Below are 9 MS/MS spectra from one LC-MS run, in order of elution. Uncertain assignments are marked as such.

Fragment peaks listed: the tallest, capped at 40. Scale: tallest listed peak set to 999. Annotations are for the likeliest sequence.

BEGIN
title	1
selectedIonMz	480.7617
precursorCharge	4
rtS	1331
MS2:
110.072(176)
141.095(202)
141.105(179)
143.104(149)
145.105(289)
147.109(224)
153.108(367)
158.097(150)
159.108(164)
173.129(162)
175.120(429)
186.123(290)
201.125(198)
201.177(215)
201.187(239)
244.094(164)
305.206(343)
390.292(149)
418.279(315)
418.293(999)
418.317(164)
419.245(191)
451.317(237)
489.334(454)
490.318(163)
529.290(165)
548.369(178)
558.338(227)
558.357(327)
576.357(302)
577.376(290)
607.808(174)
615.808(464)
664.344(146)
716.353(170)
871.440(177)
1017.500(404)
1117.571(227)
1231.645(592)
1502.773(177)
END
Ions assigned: 175.120 -> y1; 1017.500 -> y8; 615.808 -> y10^2; 418.293 -> b1; 489.334 -> b2; 576.357 -> b3; 529.290 -> y4-17; 871.440 -> y7-17; 558.357 -> b3-18; 390.292 -> a1; 548.369 -> a3
ID: (itraq8)-LASINVENVETNRR with an M+1 precursor
Estimated confidence: 0.45
Not ruled out: (itraq8)-LASIN(deam)VENVETNRR (0.05); anything else (0.50)

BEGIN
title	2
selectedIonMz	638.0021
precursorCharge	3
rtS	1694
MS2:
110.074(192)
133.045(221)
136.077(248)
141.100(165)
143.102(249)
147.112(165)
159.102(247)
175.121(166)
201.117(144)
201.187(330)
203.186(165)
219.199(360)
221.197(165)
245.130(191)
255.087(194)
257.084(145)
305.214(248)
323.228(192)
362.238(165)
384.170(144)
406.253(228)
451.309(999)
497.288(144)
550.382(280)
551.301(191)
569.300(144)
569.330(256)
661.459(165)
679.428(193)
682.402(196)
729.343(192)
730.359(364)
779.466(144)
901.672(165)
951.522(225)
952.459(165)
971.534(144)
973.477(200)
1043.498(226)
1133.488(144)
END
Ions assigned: 451.309 -> y1; 550.382 -> y2; 679.428 -> y3; 406.253 -> b1; 569.330 -> b2; 729.343 -> b3; 973.477 -> b5; 1133.488 -> b6; 551.301 -> b2-18; 136.077 -> immonium Y
ID: (itraq8)-TYC(cam)PFC(cam)VEVK(itraq8) with an M+1 precursor
Estimated confidence: 0.99
Chemical formula: C72[13C]14H135N19[15N]2O23S2
Intensity explained: 33%
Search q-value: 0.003
Order not shown by the fragments: P4-F5

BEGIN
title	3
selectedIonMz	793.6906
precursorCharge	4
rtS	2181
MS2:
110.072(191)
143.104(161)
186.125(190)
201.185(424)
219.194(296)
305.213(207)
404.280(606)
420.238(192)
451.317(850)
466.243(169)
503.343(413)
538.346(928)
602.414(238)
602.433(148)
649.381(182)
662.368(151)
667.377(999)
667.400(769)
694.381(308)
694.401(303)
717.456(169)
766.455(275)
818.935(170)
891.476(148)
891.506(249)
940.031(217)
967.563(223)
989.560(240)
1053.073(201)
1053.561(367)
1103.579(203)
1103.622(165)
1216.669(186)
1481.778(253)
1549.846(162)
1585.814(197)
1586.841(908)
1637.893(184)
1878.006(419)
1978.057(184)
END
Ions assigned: 451.317 -> y1; 538.346 -> y2; 667.400 -> y3; 766.455 -> y4; 404.280 -> b1; 503.343 -> b2; 602.414 -> b3; 891.506 -> b6; 1103.579 -> b8; 1216.669 -> b9; 1549.846 -> b12; 818.935 -> b13^2; 1878.006 -> b15; 1053.073 -> b17^2; 649.381 -> y3-18; 110.072 -> immonium H; 305.213 -> tag ion
ID: (itraq8)-VVVDSSPDLPVHSIQVQVSNVESK(itraq8) with an M+1 precursor
Estimated confidence: 0.75
Not ruled out: (itraq8)-VVVDSSPDLPVHSIQVQVSN(deam)VESK(itraq8) (0.10); anything else (0.15)

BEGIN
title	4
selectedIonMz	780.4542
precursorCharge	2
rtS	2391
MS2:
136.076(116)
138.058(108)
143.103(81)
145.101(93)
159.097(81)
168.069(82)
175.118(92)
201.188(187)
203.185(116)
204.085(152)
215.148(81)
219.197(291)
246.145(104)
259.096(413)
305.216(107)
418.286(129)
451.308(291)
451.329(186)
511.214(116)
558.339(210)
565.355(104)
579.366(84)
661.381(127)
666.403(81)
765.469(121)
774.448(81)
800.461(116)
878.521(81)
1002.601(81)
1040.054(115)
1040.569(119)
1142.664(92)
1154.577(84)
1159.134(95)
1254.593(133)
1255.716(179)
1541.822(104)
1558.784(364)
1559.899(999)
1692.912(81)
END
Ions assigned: 175.118 -> y1; 558.339 -> y5; 661.381 -> b3; 1559.899 -> precursor
ID: (itraq8)-IQDILN(deam)NIVGR
Estimated confidence: 0.30
Not ruled out: (itraq8)-IQDILNNIVGR with an M+1 precursor (0.15); anything else (0.55)

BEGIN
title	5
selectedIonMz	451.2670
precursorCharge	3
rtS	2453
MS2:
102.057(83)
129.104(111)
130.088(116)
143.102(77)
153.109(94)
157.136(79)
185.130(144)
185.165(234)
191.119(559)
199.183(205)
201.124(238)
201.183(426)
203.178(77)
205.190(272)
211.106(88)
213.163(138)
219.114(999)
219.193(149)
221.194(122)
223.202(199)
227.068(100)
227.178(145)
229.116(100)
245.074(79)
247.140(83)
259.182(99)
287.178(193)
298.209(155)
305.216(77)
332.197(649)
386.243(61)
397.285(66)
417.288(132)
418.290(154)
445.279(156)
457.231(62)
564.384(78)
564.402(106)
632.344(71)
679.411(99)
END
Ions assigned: 564.402 -> y2; 219.114 -> b2; 332.197 -> b3; 445.279 -> b4; 191.119 -> a2; 417.288 -> a4; 457.231 -> int LVED; 102.057 -> immonium E
ID: FALLVEDLK(itraq8)
Estimated confidence: 0.95
Chemical formula: C57[13C]7H106N13[15N]O17
Intensity explained: 39%
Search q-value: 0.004
Order not shown by the fragments: F1-A2, V5-D7, L8-K9

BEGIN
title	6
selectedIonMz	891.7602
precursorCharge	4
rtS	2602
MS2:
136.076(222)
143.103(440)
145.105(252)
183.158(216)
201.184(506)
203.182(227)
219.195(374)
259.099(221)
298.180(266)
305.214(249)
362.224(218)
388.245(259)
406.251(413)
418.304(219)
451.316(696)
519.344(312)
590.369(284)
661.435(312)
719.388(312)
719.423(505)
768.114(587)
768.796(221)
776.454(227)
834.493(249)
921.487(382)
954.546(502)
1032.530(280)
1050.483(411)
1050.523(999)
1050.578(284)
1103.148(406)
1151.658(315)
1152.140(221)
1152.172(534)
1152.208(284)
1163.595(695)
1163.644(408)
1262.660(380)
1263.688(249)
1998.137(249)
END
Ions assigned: 451.316 -> y1; 388.245 -> y4^2; 954.546 -> y14^2; 1103.148 -> y17^2; 1151.658 -> y18^2; 768.114 -> y18^3; 406.251 -> b1; 519.344 -> b2; 590.369 -> b3; 719.423 -> b4; 921.487 -> b6; 1050.523 -> b7; 1163.595 -> b8; 1262.660 -> b9; 1032.530 -> b7-18; 305.214 -> tag ion
ID: (itraq8)-TLAEN(deam)SELVPPLSPGQEIIRPIENPIK(itraq8)
Estimated confidence: 0.85
Not ruled out: anything else (0.15)
Chemical formula: C146[13C]14H267N39[15N]2O49
Intensity explained: 50%
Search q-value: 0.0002
Order not shown by the fragments: N5-S6, P11-S13, P14-E23, N24-I26

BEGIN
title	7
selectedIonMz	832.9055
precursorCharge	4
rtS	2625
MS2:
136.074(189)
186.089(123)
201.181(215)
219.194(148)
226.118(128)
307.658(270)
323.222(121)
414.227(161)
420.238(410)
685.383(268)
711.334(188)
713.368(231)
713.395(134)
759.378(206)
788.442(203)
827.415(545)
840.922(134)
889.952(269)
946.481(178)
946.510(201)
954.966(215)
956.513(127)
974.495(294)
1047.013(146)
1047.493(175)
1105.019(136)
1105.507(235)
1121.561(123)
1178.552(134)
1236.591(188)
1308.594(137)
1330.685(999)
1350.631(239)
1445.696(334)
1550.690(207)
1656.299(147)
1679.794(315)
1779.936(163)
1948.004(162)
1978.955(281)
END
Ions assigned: 788.442 -> y7; 1330.685 -> y12; 1445.696 -> y13; 1679.794 -> y15; 889.952 -> y16^2; 1978.955 -> y18; 1047.013 -> y19^2; 1308.594 -> y23^2; 420.238 -> b1; 307.658 -> b3^2; 713.395 -> b4; 827.415 -> b5; 414.227 -> b5^2; 974.495 -> b6; 1121.561 -> b7; 1236.591 -> b8; 1350.631 -> b9; 711.334 -> b10^2; 1550.690 -> b11; 136.074 -> immonium Y
ID: (itraq8)-DHGVNFFDNAEVYAN(deam)GRAEEIMGQAIR
Estimated confidence: 0.95
Chemical formula: C137[13C]7H218N41[15N]O47S
Intensity explained: 62%
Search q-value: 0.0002
Order not shown by the fragments: H2-G3, Y13-A14, G16-E20, I21-R27

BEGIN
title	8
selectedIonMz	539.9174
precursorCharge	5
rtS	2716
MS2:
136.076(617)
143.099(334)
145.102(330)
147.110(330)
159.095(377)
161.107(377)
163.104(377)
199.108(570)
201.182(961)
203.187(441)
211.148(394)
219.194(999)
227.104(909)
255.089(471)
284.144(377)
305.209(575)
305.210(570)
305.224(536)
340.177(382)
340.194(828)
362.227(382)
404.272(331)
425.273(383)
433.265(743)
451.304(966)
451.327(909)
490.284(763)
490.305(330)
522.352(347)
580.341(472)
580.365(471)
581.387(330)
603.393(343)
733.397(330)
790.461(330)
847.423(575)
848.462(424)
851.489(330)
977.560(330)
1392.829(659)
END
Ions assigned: 451.327 -> y1; 580.365 -> y2; 433.265 -> b1; 490.284 -> b2; 1392.829 -> b7; 305.210 -> tag ion
ID: (itraq8)-QGLEN(deam)LK(itraq8)PELLASIEK(itraq8)
Estimated confidence: 0.35
Not ruled out: anything else (0.65)

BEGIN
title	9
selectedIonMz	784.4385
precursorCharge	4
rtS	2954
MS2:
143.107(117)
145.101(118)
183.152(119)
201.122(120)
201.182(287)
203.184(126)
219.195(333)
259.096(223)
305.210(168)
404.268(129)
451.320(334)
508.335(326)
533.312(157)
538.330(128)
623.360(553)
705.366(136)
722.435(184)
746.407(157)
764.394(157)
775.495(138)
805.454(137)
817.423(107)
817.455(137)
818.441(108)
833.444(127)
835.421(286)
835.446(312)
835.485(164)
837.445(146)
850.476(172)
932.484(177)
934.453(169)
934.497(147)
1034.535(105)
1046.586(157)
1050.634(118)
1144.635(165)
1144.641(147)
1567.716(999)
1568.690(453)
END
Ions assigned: 451.320 -> y1; 508.335 -> y2; 623.360 -> y3; 722.435 -> y4; 850.476 -> y5; 533.312 -> b2; 764.394 -> b5; 835.446 -> b6; 932.484 -> b7; 1144.641 -> b9; 833.444 -> y5-17; 746.407 -> b5-18; 817.423 -> b6-18; 305.210 -> tag ion
ID: (itraq8)-VEGSSAPLVLDGQDLSLVSIQVN(deam)GK(itraq8)
Estimated confidence: 0.90
Chemical formula: C123[13C]14H232N34[15N]2O46
Intensity explained: 37%
Order not shown by the fragments: V1-E2, G3-S5, L8-V9, L10-I20

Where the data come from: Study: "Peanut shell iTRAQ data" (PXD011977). Sample: Arachis hypogaea. enzyme=trypsin. The spectra were recorded on TripleTOF 5600.